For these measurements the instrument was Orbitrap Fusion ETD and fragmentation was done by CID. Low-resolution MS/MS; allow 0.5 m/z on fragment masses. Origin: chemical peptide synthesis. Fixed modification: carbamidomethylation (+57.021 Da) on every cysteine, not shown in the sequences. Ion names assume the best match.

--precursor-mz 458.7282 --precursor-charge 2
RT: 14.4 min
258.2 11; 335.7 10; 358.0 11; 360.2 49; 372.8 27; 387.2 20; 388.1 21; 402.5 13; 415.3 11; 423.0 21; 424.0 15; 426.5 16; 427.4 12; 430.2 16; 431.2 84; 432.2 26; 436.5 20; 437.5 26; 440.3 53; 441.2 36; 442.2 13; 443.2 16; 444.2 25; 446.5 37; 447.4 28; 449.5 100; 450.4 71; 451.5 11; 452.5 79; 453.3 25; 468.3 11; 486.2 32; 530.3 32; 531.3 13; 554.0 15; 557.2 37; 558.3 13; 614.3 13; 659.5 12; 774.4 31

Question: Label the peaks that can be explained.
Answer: 258.2: b(3), 360.2: y(4), 387.2: b(4), 431.2: y(5), 432.2: y(5) 13C, 449.5: prec-H2O++, 468.3: b(5)-H2O, 486.2: b(5), 530.3: y(6), 531.3: y(6) 13C, 557.2: b(6), 558.3: b(6) 13C, 614.3: b(7), 659.5: y(7), 774.4: y(8)

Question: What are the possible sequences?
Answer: AADEVAGGAR - 0.99

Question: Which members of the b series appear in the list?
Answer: b3, b4, b5, b6 and b7.

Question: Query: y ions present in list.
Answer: y4, y5, y6, y7 and y8.

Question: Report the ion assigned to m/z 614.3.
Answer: At m/z 614.3: b(7), corresponding to the first 7 residues (AADEVAG), charge 1+.